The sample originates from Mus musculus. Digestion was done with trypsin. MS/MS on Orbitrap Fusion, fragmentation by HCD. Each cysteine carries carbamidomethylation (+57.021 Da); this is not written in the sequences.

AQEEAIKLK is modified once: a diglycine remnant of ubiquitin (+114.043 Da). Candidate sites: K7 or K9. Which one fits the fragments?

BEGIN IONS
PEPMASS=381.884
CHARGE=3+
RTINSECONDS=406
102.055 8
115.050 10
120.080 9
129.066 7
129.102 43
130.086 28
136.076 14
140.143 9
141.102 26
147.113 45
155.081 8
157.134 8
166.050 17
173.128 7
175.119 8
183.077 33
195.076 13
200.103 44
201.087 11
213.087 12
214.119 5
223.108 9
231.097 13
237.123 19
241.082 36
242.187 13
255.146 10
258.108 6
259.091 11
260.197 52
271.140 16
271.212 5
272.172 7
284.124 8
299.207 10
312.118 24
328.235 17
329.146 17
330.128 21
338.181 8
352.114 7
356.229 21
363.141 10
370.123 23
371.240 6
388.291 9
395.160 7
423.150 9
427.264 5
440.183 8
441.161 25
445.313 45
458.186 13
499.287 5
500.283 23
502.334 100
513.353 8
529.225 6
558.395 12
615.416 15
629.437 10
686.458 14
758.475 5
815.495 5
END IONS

The fragment evidence, y1 at 147.113 and y2 at 260.197, agrees with K7 but not with K9. It is on K7, making the peptide AQEEAIK(+114.04)LK.

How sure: 99%
Annotated peaks: {"y1": 147.113, "y2": 260.197, "y3": 502.334, "y4": 615.416, "y5": 686.458, "y6": 815.495, "b2": 200.103, "b3": 329.146, "b4": 458.186, "b5": 529.225, "y1-H2O": 129.102, "y1-NH3": 130.086, "y2-H2O": 242.187, "b2-NH3": 183.077, "b3-NH3": 312.118, "b4-NH3": 441.161, "EA internal": 201.087, "EE-CO internal": 231.097, "EE-H2O internal": 241.082, "QE internal": 258.108, "EE internal": 259.091, "IK(+114.04)-CO internal": 328.235, "EEA internal": 330.128, "IK(+114.04) internal": 356.229, "AIK(+114.04) internal": 427.264, "imm(E)": 102.055}